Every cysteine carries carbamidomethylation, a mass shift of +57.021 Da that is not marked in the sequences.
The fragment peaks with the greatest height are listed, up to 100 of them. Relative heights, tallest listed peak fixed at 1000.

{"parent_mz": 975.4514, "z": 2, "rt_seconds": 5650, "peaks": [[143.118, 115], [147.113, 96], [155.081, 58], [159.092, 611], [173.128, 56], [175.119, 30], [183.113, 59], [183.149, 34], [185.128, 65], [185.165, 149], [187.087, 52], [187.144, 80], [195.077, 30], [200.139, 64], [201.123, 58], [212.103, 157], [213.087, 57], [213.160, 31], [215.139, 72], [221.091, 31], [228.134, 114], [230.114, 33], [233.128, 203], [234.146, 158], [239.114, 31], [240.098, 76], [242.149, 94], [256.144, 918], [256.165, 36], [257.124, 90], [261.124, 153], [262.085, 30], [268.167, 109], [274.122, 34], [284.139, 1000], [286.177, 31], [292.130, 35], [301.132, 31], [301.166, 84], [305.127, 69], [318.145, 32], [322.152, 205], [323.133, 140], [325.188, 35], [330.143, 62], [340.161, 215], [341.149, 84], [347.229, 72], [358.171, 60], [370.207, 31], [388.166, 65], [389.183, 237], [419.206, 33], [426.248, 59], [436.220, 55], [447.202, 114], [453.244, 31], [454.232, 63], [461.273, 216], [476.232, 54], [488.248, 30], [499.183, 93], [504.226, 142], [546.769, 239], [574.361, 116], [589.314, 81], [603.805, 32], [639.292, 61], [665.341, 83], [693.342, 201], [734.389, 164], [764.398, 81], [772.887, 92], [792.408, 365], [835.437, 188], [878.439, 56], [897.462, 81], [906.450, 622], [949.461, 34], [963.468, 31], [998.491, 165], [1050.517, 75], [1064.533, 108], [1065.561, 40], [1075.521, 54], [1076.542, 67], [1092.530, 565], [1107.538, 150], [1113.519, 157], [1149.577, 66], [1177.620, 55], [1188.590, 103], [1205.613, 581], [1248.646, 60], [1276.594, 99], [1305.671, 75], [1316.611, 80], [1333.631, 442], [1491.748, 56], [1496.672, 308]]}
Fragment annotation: 147.113 [y1 +K] | 234.146 [y2 +S] | 347.229 [y3 +L] | 461.273 [y4 +N] | 574.361 [y5 +L] | 734.389 [y6 +C] | 835.437 [y7 +T] | 998.491 [y8 +Y] | 1113.519 [y9 +D] | 1276.594 [y10 +Y] | 1496.672 [y12 +YG] | 268.167 [b3 +GLP] | 143.118 [a2] | 388.166 [internal-CLN] | 447.202 [internal-PWY] | 499.183 [internal-YGYD] | 504.226 [internal-PWYG] | 159.092 [Imm-W]
Possible identities:
1. GLPWYGYDYTCLNLSK (confidence 90%)
Monoisotopic mass: 1948.9029 Da | Mass error: -7.5 ppm | Explained intensity: 23% | Bond coverage: 12 of 15 | From protein: Di-N-acetylchitobiase (CTBS, F6TSN2) | Residues: 248-263 | Taxon: Equus caballus | Cleavage: one end was not made by the enzyme | Residues the ladder does not order: G1-P3, Y5-G6

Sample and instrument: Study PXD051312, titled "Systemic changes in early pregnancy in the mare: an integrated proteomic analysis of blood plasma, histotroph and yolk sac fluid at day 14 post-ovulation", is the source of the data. The sample derives from Equus caballus. Protease for the digest: trypsin. Fragmentation: HCD.